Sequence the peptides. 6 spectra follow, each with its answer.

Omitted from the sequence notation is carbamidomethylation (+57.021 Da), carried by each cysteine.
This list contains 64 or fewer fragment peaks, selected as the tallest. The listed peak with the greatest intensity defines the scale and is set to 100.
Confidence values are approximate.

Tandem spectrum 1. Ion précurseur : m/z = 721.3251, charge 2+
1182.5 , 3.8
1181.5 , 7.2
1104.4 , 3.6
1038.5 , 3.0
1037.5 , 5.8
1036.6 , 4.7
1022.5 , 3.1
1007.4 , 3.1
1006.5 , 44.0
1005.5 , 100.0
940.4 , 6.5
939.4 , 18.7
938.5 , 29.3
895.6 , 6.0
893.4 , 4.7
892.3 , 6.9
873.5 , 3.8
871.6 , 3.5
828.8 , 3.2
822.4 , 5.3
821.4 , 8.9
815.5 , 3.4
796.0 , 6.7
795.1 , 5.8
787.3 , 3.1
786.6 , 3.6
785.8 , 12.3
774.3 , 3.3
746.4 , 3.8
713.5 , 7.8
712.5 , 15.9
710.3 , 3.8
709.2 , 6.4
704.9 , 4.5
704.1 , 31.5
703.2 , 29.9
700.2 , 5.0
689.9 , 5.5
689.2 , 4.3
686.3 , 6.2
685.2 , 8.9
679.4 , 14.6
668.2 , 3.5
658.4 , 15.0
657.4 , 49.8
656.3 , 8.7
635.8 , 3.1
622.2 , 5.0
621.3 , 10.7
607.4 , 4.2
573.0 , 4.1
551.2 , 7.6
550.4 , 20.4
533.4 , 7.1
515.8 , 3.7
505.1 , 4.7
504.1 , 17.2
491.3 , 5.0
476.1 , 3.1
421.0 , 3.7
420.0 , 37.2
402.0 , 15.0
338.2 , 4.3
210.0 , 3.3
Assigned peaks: 338.2 is y2 | 550.4 is y4 | 621.3 is y5 | 938.5 is y8 | 1181.5 is y10 | 504.1 is b4 | 821.4 is b7 | 892.3 is b8 | 1104.4 is b10 | 712.5 is p-H2O++ | 505.1 is b4 isotope | 622.2 is y5 isotope | 822.4 is b7 isotope | 893.4 is b8 isotope | 939.4 is y8 isotope | 1182.5 is y10 isotope
ID: IM(ox)NEPGYAPDYR
Match confidence: confident
Formula: C63H92N16O21S
Monoisotopic mass: 1440.6344 Da
Backbone bonds with an ion: 5 of 11
Observed mass: 1440.636 Da
Order not fixed by the main ion series: I1-M2, N3-E4, P5-Y7, P9-D10, Y11-R12

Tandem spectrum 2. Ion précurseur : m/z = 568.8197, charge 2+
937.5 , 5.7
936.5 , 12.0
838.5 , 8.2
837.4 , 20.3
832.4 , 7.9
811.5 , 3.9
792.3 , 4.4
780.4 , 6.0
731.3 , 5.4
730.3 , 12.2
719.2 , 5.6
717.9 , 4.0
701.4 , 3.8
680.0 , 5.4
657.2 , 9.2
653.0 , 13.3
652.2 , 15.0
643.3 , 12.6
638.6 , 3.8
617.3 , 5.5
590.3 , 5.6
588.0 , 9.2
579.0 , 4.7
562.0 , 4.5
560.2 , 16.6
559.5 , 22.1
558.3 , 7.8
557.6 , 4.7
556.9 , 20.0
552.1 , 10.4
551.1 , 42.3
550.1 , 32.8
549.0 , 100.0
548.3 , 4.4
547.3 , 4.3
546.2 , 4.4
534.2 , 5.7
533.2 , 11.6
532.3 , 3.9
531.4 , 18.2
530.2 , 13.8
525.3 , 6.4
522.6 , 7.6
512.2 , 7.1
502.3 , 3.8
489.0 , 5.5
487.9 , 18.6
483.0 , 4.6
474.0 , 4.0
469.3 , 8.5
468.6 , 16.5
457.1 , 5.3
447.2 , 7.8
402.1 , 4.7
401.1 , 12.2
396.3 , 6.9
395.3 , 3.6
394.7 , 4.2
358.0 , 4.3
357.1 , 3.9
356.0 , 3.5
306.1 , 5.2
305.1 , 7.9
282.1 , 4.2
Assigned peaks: 305.1 is y3 | 617.3 is y6 | 780.4 is y7 | 837.4 is y8 | 936.5 is y9 | 357.1 is b4 | 832.4 is b8 | 401.1 is y4-NH3 | 282.1 is b3-H2O | 502.3 is b5-H2O | 701.4 is b7-H2O | 402.1 is y4-NH3 isotope | 838.5 is y8 isotope | 937.5 is y9 isotope
ID: LSVGYQALSAK
Match confidence: confident
Formula: C51H85N13O16
Monoisotopic mass: 1135.6237 Da
Backbone bonds with an ion: 5 of 10
Observed mass: 1135.625 Da
Order not fixed by the main ion series: L1-S2, Q6-L8, S9-K11

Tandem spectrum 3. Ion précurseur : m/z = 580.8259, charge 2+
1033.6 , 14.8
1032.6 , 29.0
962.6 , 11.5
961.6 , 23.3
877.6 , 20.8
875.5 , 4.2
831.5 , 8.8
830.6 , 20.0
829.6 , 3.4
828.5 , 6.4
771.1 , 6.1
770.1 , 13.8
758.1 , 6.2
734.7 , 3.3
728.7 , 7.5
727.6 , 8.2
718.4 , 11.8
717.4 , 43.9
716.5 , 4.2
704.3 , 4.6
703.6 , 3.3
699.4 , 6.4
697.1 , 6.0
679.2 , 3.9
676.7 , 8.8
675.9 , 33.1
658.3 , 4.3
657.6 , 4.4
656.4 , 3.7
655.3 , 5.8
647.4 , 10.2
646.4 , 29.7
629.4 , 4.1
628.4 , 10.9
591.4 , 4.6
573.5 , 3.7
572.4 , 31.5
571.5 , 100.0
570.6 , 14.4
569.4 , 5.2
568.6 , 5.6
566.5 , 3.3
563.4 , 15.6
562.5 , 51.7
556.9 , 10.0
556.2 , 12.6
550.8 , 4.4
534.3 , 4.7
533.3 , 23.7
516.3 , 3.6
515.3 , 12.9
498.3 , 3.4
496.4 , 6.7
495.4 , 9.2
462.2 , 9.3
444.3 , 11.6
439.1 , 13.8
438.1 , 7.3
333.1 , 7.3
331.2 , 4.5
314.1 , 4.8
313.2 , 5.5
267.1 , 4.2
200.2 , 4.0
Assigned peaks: 333.1 is y3 | 462.2 is y4 | 533.3 is y5 | 267.1 is y5++ | 646.4 is y6 | 717.4 is y7 | 830.6 is y8 | 961.6 is y9 | 1032.6 is y10 | 200.2 is b2 | 331.2 is b3 | 444.3 is b4 | 515.3 is b5 | 628.4 is b6 | 828.5 is b8 | 313.2 is b3-H2O | 498.3 is b5-NH3 | 571.5 is p-H2O++ | 534.3 is y5 isotope | 647.4 is y6 isotope | 718.4 is y7 isotope | 829.6 is b8 isotope | 831.5 is y8 isotope | 962.6 is y9 isotope | 1033.6 is y10 isotope
ID: KAMLALAEASR
Match confidence: confident
Formula: C49H89N15O15S
Monoisotopic mass: 1159.6383 Da
Backbone bonds with an ion: 8 of 10
Observed mass: 1159.637 Da
Order not fixed by the main ion series: A9-R11

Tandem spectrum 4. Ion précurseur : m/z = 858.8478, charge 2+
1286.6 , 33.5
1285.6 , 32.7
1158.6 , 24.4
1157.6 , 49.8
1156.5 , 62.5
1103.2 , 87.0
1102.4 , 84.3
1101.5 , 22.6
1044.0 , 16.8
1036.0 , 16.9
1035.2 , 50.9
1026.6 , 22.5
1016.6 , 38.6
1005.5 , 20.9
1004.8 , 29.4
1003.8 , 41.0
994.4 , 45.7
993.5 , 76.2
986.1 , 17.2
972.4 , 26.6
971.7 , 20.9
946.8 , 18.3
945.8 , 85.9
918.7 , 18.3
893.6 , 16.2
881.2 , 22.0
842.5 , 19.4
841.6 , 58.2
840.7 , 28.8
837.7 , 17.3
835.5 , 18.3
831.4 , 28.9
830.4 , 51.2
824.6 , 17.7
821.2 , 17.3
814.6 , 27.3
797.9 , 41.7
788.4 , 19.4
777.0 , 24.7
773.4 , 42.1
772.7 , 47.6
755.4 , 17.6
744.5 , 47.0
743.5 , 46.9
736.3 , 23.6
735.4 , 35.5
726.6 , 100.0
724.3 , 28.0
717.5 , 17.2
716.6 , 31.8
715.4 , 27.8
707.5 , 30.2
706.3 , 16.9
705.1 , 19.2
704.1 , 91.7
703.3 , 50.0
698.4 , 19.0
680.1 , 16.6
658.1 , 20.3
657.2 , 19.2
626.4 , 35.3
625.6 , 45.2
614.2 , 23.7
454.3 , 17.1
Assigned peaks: 454.3 is y4 | 614.2 is y5 | 715.4 is y6 | 830.4 is y7 | 993.5 is y8 | 1156.5 is y9 | 1285.6 is y10 | 707.5 is y11++ | 724.3 is b6 | 698.4 is y6-NH3 or y11-H2O++ | 831.4 is y7 isotope | 994.4 is y8 isotope | 1157.6 is y9 isotope
ID: ATMQEYYDTCSYGK
Match confidence: confident
Formula: C73H105N17O27S2
Monoisotopic mass: 1715.6807 Da
Backbone bonds with an ion: 8 of 13
Observed mass: 1715.681 Da
Order not fixed by the main ion series: A1-M3, S11-K14

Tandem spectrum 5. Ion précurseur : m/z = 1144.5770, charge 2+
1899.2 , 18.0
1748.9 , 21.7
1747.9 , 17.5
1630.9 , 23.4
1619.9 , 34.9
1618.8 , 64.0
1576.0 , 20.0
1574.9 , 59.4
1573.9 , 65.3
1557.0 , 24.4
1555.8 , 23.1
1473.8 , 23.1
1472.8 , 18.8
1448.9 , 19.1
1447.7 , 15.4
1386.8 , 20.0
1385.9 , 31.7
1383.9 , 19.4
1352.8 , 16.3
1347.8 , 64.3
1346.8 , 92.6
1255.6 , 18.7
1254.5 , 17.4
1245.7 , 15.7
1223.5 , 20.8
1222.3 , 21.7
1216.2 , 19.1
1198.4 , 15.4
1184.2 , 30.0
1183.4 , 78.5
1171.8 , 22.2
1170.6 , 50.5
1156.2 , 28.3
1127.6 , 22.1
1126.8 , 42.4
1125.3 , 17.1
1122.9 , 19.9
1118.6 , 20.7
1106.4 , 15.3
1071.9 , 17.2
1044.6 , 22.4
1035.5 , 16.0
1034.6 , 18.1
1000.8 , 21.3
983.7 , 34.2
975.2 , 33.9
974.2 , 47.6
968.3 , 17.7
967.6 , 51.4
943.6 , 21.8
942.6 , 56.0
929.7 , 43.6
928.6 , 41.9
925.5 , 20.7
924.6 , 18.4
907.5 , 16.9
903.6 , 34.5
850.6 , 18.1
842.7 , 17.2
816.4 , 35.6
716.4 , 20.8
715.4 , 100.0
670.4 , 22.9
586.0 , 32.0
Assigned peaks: 715.4 is y6 | 816.4 is y7 | 903.6 is y8 | 1034.6 is y9 | 1346.8 is y12 | 1447.7 is y13 | 1618.8 is y15 | 1747.9 is y16 | 670.4 is b6 | 942.6 is b9 | 1126.8 is b11 | 1385.9 is b13 | 1472.8 is b14 | 1573.9 is b15 | 924.6 is b9-H2O | 925.5 is b9-NH3 | 1555.8 is b15-H2O | 716.4 is y6 isotope | 943.6 is b9 isotope | 1127.6 is b11 isotope | 1347.8 is y12 isotope | 1386.8 is b13 isotope | 1574.9 is b15 isotope | 1619.9 is y15 isotope | 1748.9 is y16 isotope
ID: KSVLLEGNTPSQMSTPNLDEK
Match confidence: confident
Formula: C96H162N26O36S
Monoisotopic mass: 2287.1366 Da
Backbone bonds with an ion: 9 of 20
Observed mass: 2287.139 Da
Order not fixed by the main ion series: K1-L5, G7-N8, P10-S11, P16-K21

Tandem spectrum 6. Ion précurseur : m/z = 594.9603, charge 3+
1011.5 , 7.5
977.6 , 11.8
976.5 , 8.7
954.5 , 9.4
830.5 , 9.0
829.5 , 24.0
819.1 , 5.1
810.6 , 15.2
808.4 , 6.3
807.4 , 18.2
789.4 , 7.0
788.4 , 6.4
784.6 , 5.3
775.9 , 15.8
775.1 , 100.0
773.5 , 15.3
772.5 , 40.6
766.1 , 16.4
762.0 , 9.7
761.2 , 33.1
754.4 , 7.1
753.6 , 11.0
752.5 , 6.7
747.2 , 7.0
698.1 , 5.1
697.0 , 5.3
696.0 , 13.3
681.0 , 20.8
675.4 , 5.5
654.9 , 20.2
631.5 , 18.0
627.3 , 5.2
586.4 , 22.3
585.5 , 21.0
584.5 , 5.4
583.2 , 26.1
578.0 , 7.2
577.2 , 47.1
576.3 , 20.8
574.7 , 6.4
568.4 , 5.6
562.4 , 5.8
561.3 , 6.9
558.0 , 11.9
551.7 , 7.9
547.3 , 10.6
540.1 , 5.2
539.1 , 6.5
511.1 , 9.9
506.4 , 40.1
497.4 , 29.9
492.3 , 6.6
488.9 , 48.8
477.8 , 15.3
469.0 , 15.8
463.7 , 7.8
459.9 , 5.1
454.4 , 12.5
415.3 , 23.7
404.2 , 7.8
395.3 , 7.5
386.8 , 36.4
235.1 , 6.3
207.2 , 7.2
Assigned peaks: 675.4 is y6 | 772.5 is y7 | 386.8 is y7++ | 829.5 is y8 | 415.3 is y8++ | 976.5 is y9 | 488.9 is y9++ | 577.2 is b5 | 807.4 is b7 | 404.2 is b7++ | 954.5 is b8 | 477.8 is b8++ | 1011.5 is b9 | 506.4 is b9++ | 761.2 is b14++ | 789.4 is b7-H2O | 469.0 is b8-H2O++ | 497.4 is b9-H2O++ | 492.3 is a4 | 578.0 is b5 isotope | 773.5 is y7 isotope | 808.4 is b7 isotope | 830.5 is y8 isotope
ID: ERYAGTEFGPSNLVDK
Match confidence: confident
Formula: C78H119N21O27
Monoisotopic mass: 1781.8584 Da
Backbone bonds with an ion: 6 of 15
Observed mass: 1781.859 Da
Order not fixed by the main ion series: E1-G5, T6-E7, S11-V14, D15-K16

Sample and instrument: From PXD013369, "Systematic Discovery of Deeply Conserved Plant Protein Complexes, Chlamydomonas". The sample was taken from Chlamydomonas reinhardtii. Digestion enzyme: trypsin. Fragment tolerance: 0.5 m/z.